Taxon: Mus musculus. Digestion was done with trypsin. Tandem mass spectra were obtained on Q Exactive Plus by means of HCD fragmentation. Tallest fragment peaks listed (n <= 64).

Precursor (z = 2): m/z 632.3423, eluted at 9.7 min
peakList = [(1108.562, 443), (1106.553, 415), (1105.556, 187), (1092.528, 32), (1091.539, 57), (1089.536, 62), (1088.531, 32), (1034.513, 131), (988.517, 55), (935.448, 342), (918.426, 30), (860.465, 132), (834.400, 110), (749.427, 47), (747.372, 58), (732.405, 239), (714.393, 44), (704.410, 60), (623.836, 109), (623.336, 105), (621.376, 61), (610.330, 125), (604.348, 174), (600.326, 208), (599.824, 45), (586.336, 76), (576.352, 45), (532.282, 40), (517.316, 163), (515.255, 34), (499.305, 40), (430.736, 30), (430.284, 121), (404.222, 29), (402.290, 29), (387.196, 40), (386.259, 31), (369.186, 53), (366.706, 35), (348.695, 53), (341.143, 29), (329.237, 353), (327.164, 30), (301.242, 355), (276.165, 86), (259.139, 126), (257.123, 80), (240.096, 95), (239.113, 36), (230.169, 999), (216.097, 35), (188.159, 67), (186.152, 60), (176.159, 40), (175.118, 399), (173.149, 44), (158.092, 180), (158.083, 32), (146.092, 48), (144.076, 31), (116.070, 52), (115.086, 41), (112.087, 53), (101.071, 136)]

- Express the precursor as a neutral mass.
  Using (m/z − 1.00728) × 2, the mass is 1262.670 Da.

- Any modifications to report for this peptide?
  Yes. Modification entry: a TMT 6/10/11-plex tag on the N-terminus.

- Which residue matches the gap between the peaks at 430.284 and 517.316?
  gap=87.032; residue=serine (S); residue mass=87.032

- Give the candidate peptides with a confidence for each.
  1. (tmt)-VTSSQQQTR, almost certain

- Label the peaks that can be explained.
  - 101.071: immonium Q
- 112.087: immonium R-NH3
- 158.092: y1-NH3
- 175.118: y1
- 216.097: internal-SQ
- 230.169: whole tag
- 257.123: internal-QQ
- 259.139: y2-NH3
- 276.165: y2
- 301.242: a1
- 329.237: b1
- 387.196: y3-NH3
- 402.290: a2
- 404.222: y3
- 430.284: b2
- 499.305: b3-H2O
- 515.255: y4-NH3
- 517.316: b3
- 532.282: y4
- 576.352: a4
- 586.336: b4-H2O
- 604.348: b4
- 623.336: p-H2O++
- 623.836: p-NH3++
- 704.410: a5
- 714.393: b5-H2O
- 732.405: b5
- 747.372: y6
- 834.400: y7
- 860.465: b6
- 918.426: y8-NH3
- 935.448: y8
- 988.517: b7